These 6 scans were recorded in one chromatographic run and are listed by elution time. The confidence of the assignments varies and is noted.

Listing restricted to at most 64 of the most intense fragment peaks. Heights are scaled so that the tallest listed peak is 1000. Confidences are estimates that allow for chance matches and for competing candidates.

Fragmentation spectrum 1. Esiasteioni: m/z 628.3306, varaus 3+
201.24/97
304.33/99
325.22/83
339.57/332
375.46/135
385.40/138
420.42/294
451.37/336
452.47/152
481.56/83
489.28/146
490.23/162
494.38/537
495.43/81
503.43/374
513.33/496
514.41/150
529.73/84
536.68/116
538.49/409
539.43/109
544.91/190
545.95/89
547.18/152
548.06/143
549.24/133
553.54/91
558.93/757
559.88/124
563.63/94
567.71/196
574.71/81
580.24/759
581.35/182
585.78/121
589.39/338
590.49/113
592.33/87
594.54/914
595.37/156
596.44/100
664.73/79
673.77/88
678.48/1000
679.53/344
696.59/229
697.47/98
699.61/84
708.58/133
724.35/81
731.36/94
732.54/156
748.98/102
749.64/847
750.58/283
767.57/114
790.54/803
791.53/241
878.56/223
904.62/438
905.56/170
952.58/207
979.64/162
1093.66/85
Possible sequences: no confident match

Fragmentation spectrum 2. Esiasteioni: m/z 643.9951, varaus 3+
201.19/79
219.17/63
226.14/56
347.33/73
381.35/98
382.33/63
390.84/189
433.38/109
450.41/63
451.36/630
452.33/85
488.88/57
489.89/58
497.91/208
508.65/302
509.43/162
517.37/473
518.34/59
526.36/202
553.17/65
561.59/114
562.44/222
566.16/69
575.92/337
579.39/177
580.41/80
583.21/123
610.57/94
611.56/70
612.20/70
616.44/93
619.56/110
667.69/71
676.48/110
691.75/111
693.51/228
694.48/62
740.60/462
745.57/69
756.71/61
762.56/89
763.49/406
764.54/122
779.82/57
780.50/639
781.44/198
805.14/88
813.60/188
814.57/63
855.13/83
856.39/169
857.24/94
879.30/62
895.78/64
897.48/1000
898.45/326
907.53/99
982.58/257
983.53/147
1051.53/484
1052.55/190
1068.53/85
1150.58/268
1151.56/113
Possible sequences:
* [iTRAQ8plex]-QFIEMVNGTDSEVR via the M+1 peak (confidence 0.75)
* other (confidence 0.25)
Peaks accounted for:
201.19/79 (none)
219.17/63 (none)
226.14/56 (none)
347.33/73 (none)
381.35/98 (none)
382.33/63 (none)
390.84/189 (none)
433.38/109 (b1)
450.41/63 (none)
451.36/630 (none)
452.33/85 (none)
488.88/57 (y9++)
489.89/58 (none)
497.91/208 (none)
508.65/302 (none)
509.43/162 (none)
517.37/473 (none)
518.34/59 (none)
526.36/202 (none)
553.17/65 (none)
561.59/114 (none)
562.44/222 (b2-H2O)
566.16/69 (none)
575.92/337 (none)
579.39/177 (none)
580.41/80 (none)
583.21/123 (none)
610.57/94 (none)
611.56/70 (none)
612.20/70 (none)
616.44/93 (none)
619.56/110 (none)
667.69/71 (none)
676.48/110 (b3-NH3)
691.75/111 (none)
693.51/228 (b3)
694.48/62 (b3 isotope)
740.60/462 (none)
745.57/69 (none)
756.71/61 (none)
762.56/89 (none)
763.49/406 (y7)
764.54/122 (y7 isotope)
779.82/57 (none)
780.50/639 (none)
781.44/198 (none)
805.14/88 (none)
813.60/188 (none)
814.57/63 (none)
855.13/83 (none)
856.39/169 (none)
857.24/94 (none)
879.30/62 (none)
895.78/64 (none)
897.48/1000 (none)
898.45/326 (none)
907.53/99 (none)
982.58/257 (none)
983.53/147 (none)
1051.53/484 (none)
1052.55/190 (none)
1068.53/85 (none)
1150.58/268 (none)
1151.56/113 (none)

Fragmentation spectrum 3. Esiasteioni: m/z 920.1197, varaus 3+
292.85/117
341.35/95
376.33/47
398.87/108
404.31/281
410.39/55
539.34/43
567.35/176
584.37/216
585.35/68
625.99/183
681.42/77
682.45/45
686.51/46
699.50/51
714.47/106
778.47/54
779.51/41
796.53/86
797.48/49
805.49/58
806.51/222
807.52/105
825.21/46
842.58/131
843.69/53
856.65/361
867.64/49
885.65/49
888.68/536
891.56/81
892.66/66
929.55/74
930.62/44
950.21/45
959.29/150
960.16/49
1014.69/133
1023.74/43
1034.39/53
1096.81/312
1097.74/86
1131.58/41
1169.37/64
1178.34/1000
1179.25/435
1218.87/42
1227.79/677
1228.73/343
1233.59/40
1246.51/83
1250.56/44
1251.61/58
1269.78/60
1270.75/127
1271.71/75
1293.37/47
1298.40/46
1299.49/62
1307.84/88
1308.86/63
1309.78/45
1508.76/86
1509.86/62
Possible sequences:
* [iTRAQ8plex]-VYFQSPPGAAGEGPGGADD[Dehydrated]DGPVRR (confidence 0.20)
* [iTRAQ8plex]-VYFQSPPGAAGEGPGGADDD[Dehydrated]GPVRR (confidence 0.15)
* other (confidence 0.65)
The site of the modification is ambiguous.
Peaks accounted for, taking the likeliest candidate:
292.85/117 (y5++)
341.35/95 (none)
376.33/47 (a1)
398.87/108 (y7++ or y12+++)
404.31/281 (b1)
410.39/55 (none)
539.34/43 (a2)
567.35/176 (b2)
584.37/216 (y5)
585.35/68 (y5 isotope)
625.99/183 (y13++)
681.42/77 (none)
682.45/45 (none)
686.51/46 (a3)
699.50/51 (y6)
714.47/106 (b3)
778.47/54 (y7-H2O)
779.51/41 (none)
796.53/86 (y7)
797.48/49 (y7 isotope)
805.49/58 (none)
806.51/222 (none)
807.52/105 (none)
825.21/46 (none)
842.58/131 (b4)
843.69/53 (b4 isotope)
856.65/361 (none)
867.64/49 (none)
885.65/49 (none)
888.68/536 (b16++)
891.56/81 (none)
892.66/66 (none)
929.55/74 (b5)
930.62/44 (b5 isotope)
950.21/45 (none)
959.29/150 (y21++)
960.16/49 (none)
1014.69/133 (none)
1023.74/43 (none)
1034.39/53 (none)
1096.81/312 (y23++)
1097.74/86 (none)
1131.58/41 (none)
1169.37/64 (none)
1178.34/1000 (y24++)
1179.25/435 (none)
1218.87/42 (none)
1227.79/677 (none)
1228.73/343 (none)
1233.59/40 (none)
1246.51/83 (none)
1250.56/44 (y13)
1251.61/58 (b9)
1269.78/60 (none)
1270.75/127 (none)
1271.71/75 (none)
1293.37/47 (none)
1298.40/46 (none)
1299.49/62 (none)
1307.84/88 (none)
1308.86/63 (none)
1309.78/45 (none)
1508.76/86 (b12)
1509.86/62 (b12 isotope)

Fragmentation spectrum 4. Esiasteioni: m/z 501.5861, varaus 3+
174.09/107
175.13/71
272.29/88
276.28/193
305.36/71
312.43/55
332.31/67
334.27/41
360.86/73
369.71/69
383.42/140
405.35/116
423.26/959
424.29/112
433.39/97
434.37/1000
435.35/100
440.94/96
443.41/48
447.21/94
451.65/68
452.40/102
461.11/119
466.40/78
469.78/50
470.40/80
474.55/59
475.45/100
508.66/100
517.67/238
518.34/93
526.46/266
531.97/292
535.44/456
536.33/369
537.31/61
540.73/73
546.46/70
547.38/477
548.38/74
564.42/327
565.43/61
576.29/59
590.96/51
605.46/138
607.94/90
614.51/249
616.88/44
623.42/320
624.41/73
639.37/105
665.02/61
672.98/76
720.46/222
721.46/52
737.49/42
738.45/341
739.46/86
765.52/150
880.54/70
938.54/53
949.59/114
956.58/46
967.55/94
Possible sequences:
* [iTRAQ8plex]-ELW[Dioxidation]DSIM[Oxidation]TR (confidence 0.90)
Chemical formula: C57[13C]7H103N16[15N]O22S
Calculated mass: 1501.7389 Da
Explained intensity: 69%
Protein: Spliceosome associated factor 3, U4/U6 recycling protein (Sart3, D3ZAS8)
Peaks accounted for:
174.09/107 (none)
175.13/71 (none)
272.29/88 (none)
276.28/193 (y2)
305.36/71 (none)
312.43/55 (y5++)
332.31/67 (none)
334.27/41 (none)
360.86/73 (none)
369.71/69 (y6++)
383.42/140 (b3++)
405.35/116 (y3-H2O)
423.26/959 (y3)
424.29/112 (y3 isotope)
433.39/97 (none)
434.37/1000 (b1)
435.35/100 (b1 isotope)
440.94/96 (b4++)
443.41/48 (none)
447.21/94 (none)
451.65/68 (none)
452.40/102 (none)
461.11/119 (none)
466.40/78 (none)
469.78/50 (y7-H2O++)
470.40/80 (none)
474.55/59 (none)
475.45/100 (b5-H2O++)
508.66/100 (none)
517.67/238 (none)
518.34/93 (y4-H2O)
526.46/266 (y8-H2O++)
531.97/292 (b6-H2O++)
535.44/456 (y8++)
536.33/369 (none)
537.31/61 (none)
540.73/73 (none)
546.46/70 (none)
547.38/477 (b2)
548.38/74 (b2 isotope)
564.42/327 (none)
565.43/61 (none)
576.29/59 (none)
590.96/51 (none)
605.46/138 (b7-H2O++ or y5-H2O)
607.94/90 (none)
614.51/249 (b7++)
616.88/44 (none)
623.42/320 (y5)
624.41/73 (y5 isotope)
639.37/105 (none)
665.02/61 (b8++)
672.98/76 (none)
720.46/222 (y6-H2O)
721.46/52 (none)
737.49/42 (a3)
738.45/341 (y6)
739.46/86 (y6 isotope)
765.52/150 (b3)
880.54/70 (b4)
938.54/53 (y7-H2O)
949.59/114 (b5-H2O)
956.58/46 (y7)
967.55/94 (b5)

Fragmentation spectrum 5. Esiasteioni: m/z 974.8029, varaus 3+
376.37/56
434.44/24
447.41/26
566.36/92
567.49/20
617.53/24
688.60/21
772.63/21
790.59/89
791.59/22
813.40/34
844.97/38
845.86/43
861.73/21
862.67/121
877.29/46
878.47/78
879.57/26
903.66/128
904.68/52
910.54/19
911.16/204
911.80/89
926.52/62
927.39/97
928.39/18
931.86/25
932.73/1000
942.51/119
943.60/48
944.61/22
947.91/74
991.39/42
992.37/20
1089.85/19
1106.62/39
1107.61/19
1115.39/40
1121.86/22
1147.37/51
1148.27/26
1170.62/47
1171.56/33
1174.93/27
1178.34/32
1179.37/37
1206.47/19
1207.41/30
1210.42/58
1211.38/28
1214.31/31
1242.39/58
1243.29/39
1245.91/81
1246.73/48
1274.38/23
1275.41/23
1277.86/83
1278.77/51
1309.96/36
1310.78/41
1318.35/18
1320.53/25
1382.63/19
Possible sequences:
* [iTRAQ8plex]-AAGLATM[Dioxidation]ISTMRPDIDNM[Oxidation]DEYVR (confidence 0.20)
* [iTRAQ8plex]-AAGLATMISTM[Dioxidation]RPDIDNM[Oxidation]DEYVR (confidence 0.15)
* other (confidence 0.65)
The site of the modification is ambiguous.
Peaks accounted for, taking the likeliest candidate:
376.37/56 (b1)
434.44/24 (none)
447.41/26 (b2)
566.36/92 (y4)
567.49/20 (y4 isotope)
617.53/24 (b4)
688.60/21 (b5)
772.63/21 (none)
790.59/89 (none)
791.59/22 (none)
813.40/34 (none)
844.97/38 (none)
845.86/43 (none)
861.73/21 (none)
862.67/121 (none)
877.29/46 (none)
878.47/78 (none)
879.57/26 (none)
903.66/128 (none)
904.68/52 (none)
910.54/19 (none)
911.16/204 (none)
911.80/89 (none)
926.52/62 (none)
927.39/97 (none)
928.39/18 (none)
931.86/25 (none)
932.73/1000 (none)
942.51/119 (y7)
943.60/48 (y7 isotope)
944.61/22 (none)
947.91/74 (none)
991.39/42 (none)
992.37/20 (none)
1089.85/19 (none)
1106.62/39 (none)
1107.61/19 (none)
1115.39/40 (none)
1121.86/22 (b18++)
1147.37/51 (none)
1148.27/26 (none)
1170.62/47 (y9)
1171.56/33 (y9 isotope)
1174.93/27 (none)
1178.34/32 (none)
1179.37/37 (b19++)
1206.47/19 (none)
1207.41/30 (none)
1210.42/58 (y20++)
1211.38/28 (none)
1214.31/31 (none)
1242.39/58 (none)
1243.29/39 (none)
1245.91/81 (none)
1246.73/48 (none)
1274.38/23 (y22++)
1275.41/23 (none)
1277.86/83 (none)
1278.77/51 (none)
1309.96/36 (none)
1310.78/41 (none)
1318.35/18 (none)
1320.53/25 (none)
1382.63/19 (y11)

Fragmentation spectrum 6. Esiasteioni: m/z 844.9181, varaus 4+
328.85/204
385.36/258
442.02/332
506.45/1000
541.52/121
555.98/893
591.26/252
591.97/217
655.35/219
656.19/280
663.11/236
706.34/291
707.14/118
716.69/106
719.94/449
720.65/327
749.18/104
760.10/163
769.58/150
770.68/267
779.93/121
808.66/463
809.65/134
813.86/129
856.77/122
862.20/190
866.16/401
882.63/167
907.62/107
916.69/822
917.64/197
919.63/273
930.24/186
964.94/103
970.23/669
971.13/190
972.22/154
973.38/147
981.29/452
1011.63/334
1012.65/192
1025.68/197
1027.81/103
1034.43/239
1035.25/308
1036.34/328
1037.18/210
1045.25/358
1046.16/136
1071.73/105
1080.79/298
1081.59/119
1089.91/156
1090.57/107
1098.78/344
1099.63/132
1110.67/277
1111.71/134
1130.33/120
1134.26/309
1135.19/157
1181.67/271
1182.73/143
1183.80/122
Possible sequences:
* [iTRAQ8plex]-HVDLLEVAQETDGFSGSDLK[iTRAQ8plex]EM[Dioxidation]C[Carbamidomethyl]R (confidence 0.80)
* other (confidence 0.20)
Peaks accounted for:
328.85/204 (b3++)
385.36/258 (b4++)
442.02/332 (b5++ or b1)
506.45/1000 (b6++)
541.52/121 (b2)
555.98/893 (b7++)
591.26/252 (none)
591.97/217 (none)
655.35/219 (b9++)
656.19/280 (b3)
663.11/236 (none)
706.34/291 (none)
707.14/118 (none)
716.69/106 (none)
719.94/449 (b10++)
720.65/327 (none)
749.18/104 (none)
760.10/163 (y10++)
769.58/150 (b4)
770.68/267 (b11++)
779.93/121 (none)
808.66/463 (none)
809.65/134 (none)
813.86/129 (none)
856.77/122 (b13++)
862.20/190 (y12++)
866.16/401 (none)
882.63/167 (b5)
907.62/107 (none)
916.69/822 (none)
917.64/197 (none)
919.63/273 (y13++)
930.24/186 (b14++)
964.94/103 (none)
970.23/669 (y14++)
971.13/190 (none)
972.22/154 (none)
973.38/147 (none)
981.29/452 (none)
1011.63/334 (b6)
1012.65/192 (b6 isotope)
1025.68/197 (none)
1027.81/103 (none)
1034.43/239 (y15++)
1035.25/308 (none)
1036.34/328 (none)
1037.18/210 (none)
1045.25/358 (none)
1046.16/136 (none)
1071.73/105 (none)
1080.79/298 (none)
1081.59/119 (none)
1089.91/156 (none)
1090.57/107 (none)
1098.78/344 (y16++)
1099.63/132 (none)
1110.67/277 (b7)
1111.71/134 (b7 isotope)
1130.33/120 (none)
1134.26/309 (y17++)
1135.19/157 (none)
1181.67/271 (b8)
1182.73/143 (b8 isotope)
1183.80/122 (none)

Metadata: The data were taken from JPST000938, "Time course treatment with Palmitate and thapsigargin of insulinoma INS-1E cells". Sample source (organism): Rattus rattus. Sample details: material: INS-1E insulinoma cells; strain: INS-1E. The digesting enzyme was trypsin. Instrument = LTQ Orbitrap Velos; fragmentation = CID. MS2 resolution: low (0.5 m/z tolerance).